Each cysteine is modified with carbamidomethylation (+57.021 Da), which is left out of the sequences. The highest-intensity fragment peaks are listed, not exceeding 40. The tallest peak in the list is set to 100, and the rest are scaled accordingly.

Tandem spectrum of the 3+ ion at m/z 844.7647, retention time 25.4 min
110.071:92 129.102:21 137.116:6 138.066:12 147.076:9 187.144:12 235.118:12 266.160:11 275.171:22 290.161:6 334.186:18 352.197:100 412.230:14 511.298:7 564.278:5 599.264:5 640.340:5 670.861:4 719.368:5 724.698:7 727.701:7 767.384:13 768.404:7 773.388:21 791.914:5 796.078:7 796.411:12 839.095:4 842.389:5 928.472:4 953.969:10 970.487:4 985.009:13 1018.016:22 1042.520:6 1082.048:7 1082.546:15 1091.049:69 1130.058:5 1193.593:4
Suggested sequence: TLHPDLGTDKDKEQWKEVHKQ
Estimated probability: 0.99
Modifications: none
Molecular formula: C111H174N32O36
Precursor error: -1.8 ppm
Explained intensity: 76%
Protein: L-lactate dehydrogenase A chain (LDHA, P00338)
Precursor neutral mass: 2531.272 Da
Explained peaks: 147.076 [y(1) +Q]; 275.171 [y(2) +K]; 412.230 [y(3) +H]; 511.298 [y(4) +V]; 640.340 [y(5) +E]; 791.914 [y(12)(2+)]; 928.472 [y(15)(2+) +GTD]; 985.009 [y(16)(2+) +L]; 1042.520 [y(17)(2+) +D]; 1091.049 [y(18)(2+) +P]; 727.701 [y(18)(3+)]; 773.388 [y(19)(3+) +H]; 352.197 [b(3) +TLH]; 564.278 [b(5) +PD]; 1082.048 [y(18)-H2O(2+)]; 334.186 [b(3)-H2O]; 187.144 [a(2)]; 839.095 [precursor-NH3(3+)]; 235.118 [internal-HP]; 266.160 [internal-HK]; 599.264 [internal-PDLGTD]; 110.071 [imm(H)]; 1082.546 [y(18)-H2O(2+)+i]

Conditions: The sample under study is from Homo sapiens. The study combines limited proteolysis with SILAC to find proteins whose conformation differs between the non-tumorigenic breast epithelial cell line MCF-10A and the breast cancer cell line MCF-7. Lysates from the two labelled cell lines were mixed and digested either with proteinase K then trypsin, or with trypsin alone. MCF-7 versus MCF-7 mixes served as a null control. Experimental condition: material: cell lysate; method: SILAC, Q Exactive; silac pair: MCF-10A vs MCF-7. Fragmentation | HCD.